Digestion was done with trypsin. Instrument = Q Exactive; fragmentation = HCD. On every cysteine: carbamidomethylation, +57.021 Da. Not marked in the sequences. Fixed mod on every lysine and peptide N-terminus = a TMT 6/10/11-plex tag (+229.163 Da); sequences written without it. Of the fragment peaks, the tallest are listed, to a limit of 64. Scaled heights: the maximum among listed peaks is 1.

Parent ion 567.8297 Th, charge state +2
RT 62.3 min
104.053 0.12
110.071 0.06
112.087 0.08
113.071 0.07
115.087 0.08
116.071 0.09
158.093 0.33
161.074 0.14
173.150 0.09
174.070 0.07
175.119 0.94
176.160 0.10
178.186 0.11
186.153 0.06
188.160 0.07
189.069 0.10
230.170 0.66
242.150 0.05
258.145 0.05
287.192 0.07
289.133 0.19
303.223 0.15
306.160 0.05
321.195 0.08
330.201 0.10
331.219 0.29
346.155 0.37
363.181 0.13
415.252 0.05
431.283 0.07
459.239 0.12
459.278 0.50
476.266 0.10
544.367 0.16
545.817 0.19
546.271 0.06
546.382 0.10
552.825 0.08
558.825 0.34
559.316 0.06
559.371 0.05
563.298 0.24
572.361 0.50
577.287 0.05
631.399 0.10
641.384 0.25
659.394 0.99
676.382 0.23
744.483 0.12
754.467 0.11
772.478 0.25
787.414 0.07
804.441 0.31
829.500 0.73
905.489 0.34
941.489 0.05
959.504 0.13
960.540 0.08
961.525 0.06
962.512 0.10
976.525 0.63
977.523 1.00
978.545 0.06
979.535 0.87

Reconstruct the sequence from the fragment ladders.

Precursor m/z = 567.8297, charge = 2+, neutral mass = 1133.645 Da.

With water plus a proton (19.018) as the starting point, the y ladder from the C-terminus reads:
y1 175.119: +156.101 = R
y2 306.160: +131.041 = M
y3 363.181: +57.021 = G
y4 476.266: +113.085 = L/I
y5 563.298: +87.032 = S
y6 676.382: +113.084 = L/I
y7 804.441: +128.059 = Q
End of the y ladder to MH+: 330.21 = T with the terminal +229.16

b ladder (N-terminus first), start = proton (1.007):
b1 331.219: +330.212 = T with the terminal +229.16
b2 459.278: +128.059 = Q
b3 572.361: +113.083 = L/I
b4 659.394: +87.033 = S
b5 772.478: +113.084 = L/I
b6 829.500: +57.022 = G
b7 960.540: +131.040 = M
Remainder from the last b ion to MH+ minus water: 156.10 = R

The spectrum matches TQLSIGMR, whose calculated mass is 1133.643 Da. The steps do not tell L from I, so the letters chosen there are not shown by the ladders.

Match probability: 99%
Fragment matches:
104.053	imm. M
112.087	imm. R-NH3
158.093	y1-NH3+
161.074	int(GM-CO)
175.119	y1+
189.069	int(GM)
230.170	cleaved tag
242.150	int(QL)
258.145	int(SIG)
289.133	y2-NH3+
303.223	a1+
306.160	y2+
331.219	b1+
346.155	y3-NH3+
363.181	y3+
431.283	a2+
459.239	y4-NH3+
459.278	b2+
476.266	y4+
544.367	a3+
546.271	y5-NH3+
558.825	precursor-H2O++
559.316	precursor-NH3++
563.298	y5+
572.361	b3+
631.399	a4+
641.384	b4-H2O+
659.394	b4+
676.382	y6+
744.483	a5+
754.467	b5-H2O+
772.478	b5+
787.414	y7-NH3+
804.441	y7+
829.500	b6+
960.540	b7+